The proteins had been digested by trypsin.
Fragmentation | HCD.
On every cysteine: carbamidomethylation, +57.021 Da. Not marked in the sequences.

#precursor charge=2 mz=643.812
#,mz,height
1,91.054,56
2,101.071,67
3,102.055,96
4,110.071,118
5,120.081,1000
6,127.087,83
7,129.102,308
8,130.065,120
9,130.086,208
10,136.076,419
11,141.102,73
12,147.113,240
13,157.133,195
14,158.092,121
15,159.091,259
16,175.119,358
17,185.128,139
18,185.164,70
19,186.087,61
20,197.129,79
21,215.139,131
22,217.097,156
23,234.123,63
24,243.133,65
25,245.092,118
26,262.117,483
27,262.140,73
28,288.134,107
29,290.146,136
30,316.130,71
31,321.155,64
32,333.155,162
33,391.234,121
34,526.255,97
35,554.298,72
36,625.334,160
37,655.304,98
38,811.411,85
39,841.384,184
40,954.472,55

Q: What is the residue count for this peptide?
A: Number of residues: 10.

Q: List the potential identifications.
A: FNALWESTYR
Chance of being right: 99%

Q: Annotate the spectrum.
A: y1 +R (175.119); y5 (655.304); y6 +W (841.384); y7 +L (954.472); b2 +FN (262.117); b3 +A (333.155); y1-NH3 (158.092); y2-NH3 (321.155); b2-NH3 (245.092); b3-NH3 (316.130); a2 (234.123); int. AL-CO (157.133); int. AL (185.128); int. NA (186.087); E immonium (102.055); F immonium (120.081); Y immonium (136.076); W immonium (159.091)

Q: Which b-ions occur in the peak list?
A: b2 and b3.

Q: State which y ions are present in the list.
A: y1, y5, y6 and y7.

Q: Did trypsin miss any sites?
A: None.